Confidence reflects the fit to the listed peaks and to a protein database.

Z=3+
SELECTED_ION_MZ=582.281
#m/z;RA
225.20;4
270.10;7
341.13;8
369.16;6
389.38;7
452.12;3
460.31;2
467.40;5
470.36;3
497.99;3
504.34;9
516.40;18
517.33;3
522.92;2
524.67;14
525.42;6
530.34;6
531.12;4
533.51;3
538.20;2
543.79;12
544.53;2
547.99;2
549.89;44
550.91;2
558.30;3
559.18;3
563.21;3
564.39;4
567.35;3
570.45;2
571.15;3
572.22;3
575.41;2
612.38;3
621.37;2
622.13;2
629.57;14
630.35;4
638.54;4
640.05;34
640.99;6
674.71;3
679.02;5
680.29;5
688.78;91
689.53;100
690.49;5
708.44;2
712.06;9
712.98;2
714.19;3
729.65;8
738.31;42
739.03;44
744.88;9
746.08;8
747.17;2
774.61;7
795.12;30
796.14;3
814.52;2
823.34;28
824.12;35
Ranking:
* VGLVTEDS[Phospho]RGFDITR - near certain
PTMs: phosphorylation on S8; Share of listed intensity explained: 45%; Bond coverage: 8 of 14; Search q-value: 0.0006; Observed mass: 1743.821 Da; Residues whose order the peaks leave open: T5-D7, S8-R9, G10-F11, I13-R15
Annotated peaks: {"y3": 389.38, "y4": 504.34, "y6": 708.44, "y8++": 516.40, "y11++": 688.78, "y12++": 738.31, "y13++": 795.12, "y14++": 823.34, "b3": 270.10, "b4": 369.16, "y11-H3PO4++": 640.05, "b11-H3PO4++": 572.22, "p-H3PO4+++": 549.89}

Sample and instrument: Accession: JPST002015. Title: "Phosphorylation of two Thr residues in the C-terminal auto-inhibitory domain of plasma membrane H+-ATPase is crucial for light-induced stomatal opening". Sample organism: Arabidopsis thaliana. The sample: material: guard cell protoplasts; extract: phosphopeptides (HAMMOC enrichment). The protein sample was treated with trypsin for digestion. The instrument in this experiment was LTQ Orbitrap. Fragment masses are of low resolution, good to about 0.5 m/z.